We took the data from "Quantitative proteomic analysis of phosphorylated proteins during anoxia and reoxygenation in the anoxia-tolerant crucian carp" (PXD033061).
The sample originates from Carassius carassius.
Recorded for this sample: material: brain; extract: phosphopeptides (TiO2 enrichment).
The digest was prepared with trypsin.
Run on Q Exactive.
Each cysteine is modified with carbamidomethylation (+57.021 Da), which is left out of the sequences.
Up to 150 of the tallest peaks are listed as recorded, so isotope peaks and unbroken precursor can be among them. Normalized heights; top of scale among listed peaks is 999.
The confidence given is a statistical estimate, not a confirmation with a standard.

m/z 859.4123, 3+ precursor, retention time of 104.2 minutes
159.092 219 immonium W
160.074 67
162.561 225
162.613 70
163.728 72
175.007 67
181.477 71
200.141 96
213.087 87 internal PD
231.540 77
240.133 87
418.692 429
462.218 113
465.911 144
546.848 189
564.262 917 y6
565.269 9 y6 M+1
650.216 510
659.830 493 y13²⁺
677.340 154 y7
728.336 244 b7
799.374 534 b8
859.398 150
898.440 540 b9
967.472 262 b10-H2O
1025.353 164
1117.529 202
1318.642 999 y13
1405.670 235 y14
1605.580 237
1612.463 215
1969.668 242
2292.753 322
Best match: AHEGGIYAVSWSPDSTQLISASGDK
Confidence: 0.90
Modifications: none | Molecular formula: C112H170N30O40 | Calculated monoisotopic mass: 2575.2191 Da | Error: -1.5 ppm | Backbone bonds with an ion: 7 of 24 | Observed mass: 2575.215 Da | Order not fixed by the main ion series: A1-Y7, S10-W11, P13-L18, S20-K25